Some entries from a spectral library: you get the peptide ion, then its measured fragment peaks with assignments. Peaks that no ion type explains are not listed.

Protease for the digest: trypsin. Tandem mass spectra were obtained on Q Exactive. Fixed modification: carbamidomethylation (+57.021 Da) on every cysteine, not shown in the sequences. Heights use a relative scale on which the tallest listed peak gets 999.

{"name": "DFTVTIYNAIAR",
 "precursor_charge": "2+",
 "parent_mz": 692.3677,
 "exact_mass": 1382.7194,
 "x": [120.0810, 136.0757, 173.1287, 175.1190, 201.1235, 235.1076, 263.1022, 346.1393, 364.1507, 445.2086, 544.3199, 707.3837, 820.4674, 921.5155, 1020.5829],
 "int": [999, 532, 410, 420, 330, 844, 314, 884, 161, 120, 174, 703, 172, 860, 111],
 "label": ["immonium F", "immonium Y", "int TV-CO", "y1", "int TV", "a2", "b2", "b3-H2O", "b3", "b4-H2O", "y5", "y6", "y7", "y8", "y9"]}
Confidence: near certain, 99%

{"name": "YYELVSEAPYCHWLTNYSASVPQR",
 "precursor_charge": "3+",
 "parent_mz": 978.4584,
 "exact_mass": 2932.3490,
 "x": [243.1339, 261.1236, 293.1134, 299.1391, 327.1338, 342.2028, 383.2038, 400.2303, 406.1971, 456.1766, 499.2990, 569.2584, 586.3313, 657.3677, 744.4005, 907.4629, 1021.5043, 1122.5552, 1133.5200, 1235.6378, 1421.7178, 1558.7717, 1718.8016],
 "int": [133, 57, 271, 999, 674, 54, 150, 678, 193, 821, 60, 186, 134, 120, 184, 134, 152, 332, 108, 290, 337, 140, 113],
 "label": ["int EL", "int PY", "int YE", "a2", "b2", "int ELV", "y3-NH3", "y3", "int YEL", "b3", "y4", "b4", "y5", "y6", "y7", "y8", "y9", "y10", "y19²⁺", "y11", "y12", "y13", "y14"]}
Confidence: near certain, 99%

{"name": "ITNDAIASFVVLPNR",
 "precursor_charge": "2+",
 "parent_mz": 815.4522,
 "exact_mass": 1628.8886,
 "x": [120.0810, 175.1192, 187.1442, 197.1284, 212.1032, 213.1600, 215.1391, 216.0984, 230.0773, 300.1551, 301.1143, 311.1712, 331.1246, 369.1881, 386.2145, 402.1617, 444.2093, 487.2513, 497.2349, 498.2197, 499.2989, 515.2469, 598.3671, 697.4353, 844.5049, 931.5356, 1002.5733, 1115.6567, 1186.6906, 1301.7195, 1415.7610],
 "int": [201, 190, 147, 167, 49, 50, 163, 58, 203, 86, 267, 45, 259, 155, 679, 259, 130, 53, 146, 112, 470, 202, 272, 149, 248, 525, 999, 424, 141, 95, 119],
 "label": ["immonium F", "y1", "a2", "b2-H2O", "int PN", "int VL", "b2", "int TN", "int ND", "int DAI", "int NDA", "b3-H2O", "int TND", "y3-NH3", "y3", "int TNDA", "b4", "a5", "b5-H2O", "b5-NH3", "y4", "b5", "y5", "y6", "y7", "y8", "y9", "y10", "y11", "y12", "y13"]}
Confidence: near certain, 99%

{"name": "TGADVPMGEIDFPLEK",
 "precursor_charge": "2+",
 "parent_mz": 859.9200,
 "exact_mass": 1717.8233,
 "x": [120.0811, 129.1024, 130.0865, 147.1129, 159.0765, 187.0715, 211.1442, 230.1136, 244.0930, 258.1447, 327.1296, 345.1405, 415.1644, 416.2143, 426.1974, 444.2091, 486.2922, 633.3615, 748.3870, 1047.5341, 1275.6281],
 "int": [374, 183, 79, 95, 442, 63, 60, 262, 82, 60, 248, 999, 90, 385, 82, 277, 564, 396, 192, 221, 979],
 "label": ["immonium F", "y1-H2O", "y1-NH3", "y1", "b2", "int AD", "int PL", "b3", "int GAD", "y2-H2O", "b4-H2O", "b4", "int PMGE", "a5", "b5-H2O", "b5", "y4", "y5", "y6", "y9", "y11"]}
Confidence: near certain, 99%

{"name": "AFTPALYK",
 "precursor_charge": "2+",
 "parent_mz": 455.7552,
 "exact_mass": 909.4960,
 "x": [70.0660, 74.0608, 84.0815, 86.0971, 120.0811, 129.1024, 130.0865, 136.0758, 147.1129, 169.0974, 191.1180, 219.1130, 249.1234, 270.1450, 282.1812, 296.1790, 310.1761, 383.2296, 423.2607, 445.2444, 488.2461, 494.2976, 591.3506, 692.3978],
 "int": [202, 100, 152, 422, 999, 251, 170, 181, 206, 137, 691, 307, 25, 70, 120, 35, 176, 56, 91, 60, 108, 82, 223, 83],
 "label": ["immonium P", "immonium T", "immonium K-NH3", "immonium L/I", "immonium F", "y1-H2O", "y1-NH3", "immonium Y", "y1", "int PA", "a2", "b2", "int FT", "int TPA", "int PAL", "y5²⁺", "y2", "int TPAL", "y3", "int PALY", "b5", "y4", "y5", "y6"]}
Confidence: near certain, 99%